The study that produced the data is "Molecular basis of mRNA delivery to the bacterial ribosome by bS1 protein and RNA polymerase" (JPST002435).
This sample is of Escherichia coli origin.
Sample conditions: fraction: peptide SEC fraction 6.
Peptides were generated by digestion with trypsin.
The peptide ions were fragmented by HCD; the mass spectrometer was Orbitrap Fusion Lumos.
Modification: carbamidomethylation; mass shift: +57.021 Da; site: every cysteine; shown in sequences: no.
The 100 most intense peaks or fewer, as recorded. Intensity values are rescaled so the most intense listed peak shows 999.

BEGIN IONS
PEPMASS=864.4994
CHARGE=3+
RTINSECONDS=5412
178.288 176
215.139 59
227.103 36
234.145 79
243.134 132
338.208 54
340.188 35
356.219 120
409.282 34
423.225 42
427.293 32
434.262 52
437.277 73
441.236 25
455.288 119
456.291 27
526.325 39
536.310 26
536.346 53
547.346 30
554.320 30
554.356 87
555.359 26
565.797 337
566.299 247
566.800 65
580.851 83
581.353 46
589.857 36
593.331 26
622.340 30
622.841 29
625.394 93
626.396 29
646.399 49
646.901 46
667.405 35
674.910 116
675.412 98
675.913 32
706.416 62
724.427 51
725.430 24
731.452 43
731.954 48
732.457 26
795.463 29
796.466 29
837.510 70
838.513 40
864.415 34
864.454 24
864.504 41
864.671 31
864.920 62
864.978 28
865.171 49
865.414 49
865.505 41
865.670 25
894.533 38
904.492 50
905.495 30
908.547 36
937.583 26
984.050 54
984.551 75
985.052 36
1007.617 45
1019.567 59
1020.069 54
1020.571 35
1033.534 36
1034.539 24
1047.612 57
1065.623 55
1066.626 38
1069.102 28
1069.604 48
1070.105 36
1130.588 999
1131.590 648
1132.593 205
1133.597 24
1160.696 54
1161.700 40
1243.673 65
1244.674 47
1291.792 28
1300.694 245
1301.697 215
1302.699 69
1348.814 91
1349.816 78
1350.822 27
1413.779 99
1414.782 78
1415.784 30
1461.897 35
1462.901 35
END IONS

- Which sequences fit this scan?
  ELLVVAPELTIIGLPEGNWITVSK - 99%

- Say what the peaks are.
  - y10, 1130.588
- y10 isotope, 1131.590
- y10^2+, 565.797
- y10^2+ isotope, 566.299
- y12, 1300.694
- y12 isotope, 1301.697
- y10 2nd isotope, 1132.593
- b2, 243.134
- b3, 356.219
- b4, 455.288
- y13, 1413.779
- b6, 625.394
- b13, 1348.814
- b5, 554.356
- y2, 234.145
- b13 isotope, 1349.816
- y13 isotope, 1414.782
- y18^2+ isotope, 984.551
- b4-18, 437.277
- y12 2nd isotope, 1302.699
- y10^2+ 2nd isotope, 566.800
- y11, 1243.673
- a2, 215.139
- y19^2+, 1019.567
- b10-18, 1047.612
- b10, 1065.623
- y18^2+, 984.050
- b11-18, 1160.696
- b3-18, 338.208
- y19^2+ isotope, 1020.069
- b5-18, 536.346
- y4, 434.262
- y8, 904.492
- y20^2+ isotope, 1069.604
- y11 isotope, 1244.674
- b11-18 isotope, 1161.700
- b10 isotope, 1066.626
- y9, 1033.534
- y18^2+ 2nd isotope, 985.052
- internal-PE, 227.103
- y20^2+ 2nd isotope, 1070.105
- b14 isotope, 1462.901
- internal-PELTII, 667.405
- internal-PEL, 340.188
- y19^2+ 2nd isotope, 1020.571
- b14, 1461.897
- a4, 427.293
- y8 isotope, 905.495
- internal-PELTI, 554.320
- y5, 547.346
- y11^2+, 622.340
- y13 2nd isotope, 1415.784
- y11^2+ isotope, 622.841
- b6 isotope, 626.396
- b12, 1291.792
- y20^2+, 1069.102
- b4 isotope, 456.291
- b13 2nd isotope, 1350.822
- b5 isotope, 555.359
- internal-PELT, 441.236
- y9 isotope, 1034.539
- y10 3rd isotope, 1133.597

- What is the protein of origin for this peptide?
  Peptidase E (pepE, P0A7C7), residues 177 to 200.

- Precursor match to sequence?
  The m/z should be 864.4947 in theory, so the error is +5.5 ppm.

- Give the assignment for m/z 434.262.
  The peak at m/z 434.262 is the ion y4, which here means the last 4 residues (TVSK), charge 1+.